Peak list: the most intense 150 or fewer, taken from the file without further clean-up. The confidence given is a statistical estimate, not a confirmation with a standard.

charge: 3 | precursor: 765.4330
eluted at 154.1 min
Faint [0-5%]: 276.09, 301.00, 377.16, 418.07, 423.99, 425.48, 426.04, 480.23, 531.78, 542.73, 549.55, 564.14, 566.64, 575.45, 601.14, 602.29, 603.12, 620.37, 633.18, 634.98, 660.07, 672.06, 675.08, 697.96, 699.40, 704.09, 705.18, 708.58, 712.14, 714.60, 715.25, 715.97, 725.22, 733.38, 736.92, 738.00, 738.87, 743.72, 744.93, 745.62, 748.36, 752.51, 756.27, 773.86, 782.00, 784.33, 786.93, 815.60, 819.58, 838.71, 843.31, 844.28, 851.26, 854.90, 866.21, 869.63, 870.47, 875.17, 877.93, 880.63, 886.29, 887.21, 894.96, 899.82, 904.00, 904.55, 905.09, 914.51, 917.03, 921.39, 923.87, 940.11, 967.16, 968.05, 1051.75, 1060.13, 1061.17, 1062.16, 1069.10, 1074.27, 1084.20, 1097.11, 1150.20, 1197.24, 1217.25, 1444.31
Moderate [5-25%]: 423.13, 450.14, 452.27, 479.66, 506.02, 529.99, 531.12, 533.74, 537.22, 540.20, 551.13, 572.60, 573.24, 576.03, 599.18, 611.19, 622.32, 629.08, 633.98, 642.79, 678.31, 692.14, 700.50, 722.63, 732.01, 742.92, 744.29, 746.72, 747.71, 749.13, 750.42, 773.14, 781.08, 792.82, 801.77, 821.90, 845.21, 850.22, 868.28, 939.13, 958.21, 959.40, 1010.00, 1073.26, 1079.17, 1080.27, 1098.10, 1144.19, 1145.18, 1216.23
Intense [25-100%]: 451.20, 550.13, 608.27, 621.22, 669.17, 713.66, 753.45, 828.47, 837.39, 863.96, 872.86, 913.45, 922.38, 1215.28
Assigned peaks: 451.20 (y1); 550.13 (y2); 621.22 (y3); 692.14 (y4); 749.13 (y5); 850.22 (y6); 1079.17 (y8); 540.20 (y8^2+); 611.19 (y10^2+); 669.17 (y11^2+); 418.07 (b1); 732.01 (b4); 845.21 (b5); 958.21 (b6); 1073.26 (b7); 537.22 (b7^2+); 1144.19 (b8); 572.60 (b8^2+); 1215.28 (b9); 608.27 (b9^2+); 722.63 (b11^2+); 872.86 (b15^2+); 922.38 (b16^2+); 599.18 (b9-H2O^2+); 713.66 (b11-H2O^2+); 792.82 (b13-H2O^2+); 863.96 (b15-H2O^2+); 913.45 (b16-H2O^2+); 837.39 (b14^2+ or y14-H2O^2+); 452.27 (y1 M+1); 551.13 (y2 M+1); 622.32 (y3 M+1); 851.26 (y6 M+1); 1074.27 (b7 M+1); 1080.27 (y8 M+1); 1145.18 (b8 M+1); 1216.23 (b9 M+1)
Rank 1: [TMTpro]-LANEILDAANN[Deamidated]TGAAVK[TMTpro], probability 60%; [TMTpro]-LANEILDAAN[Deamidated]NTGAAVK[TMTpro], probability 40%

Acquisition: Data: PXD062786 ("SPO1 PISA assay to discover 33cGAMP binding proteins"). Origin (species): Bacillus phage SPO1. Conditions of this sample: material: phage-infected cell lysate; extract: soluble protein after heat treatment (PISA); multiplexed conditions: buffer control, 3′3′-cGAMP 200 µM, 3′3′-cGG 200 µM; heat gradient 48–58 °C. Enzyme: trypsin. Instrument: Orbitrap Eclipse, CID. Expect fragment mass errors of up to 0.5 m/z.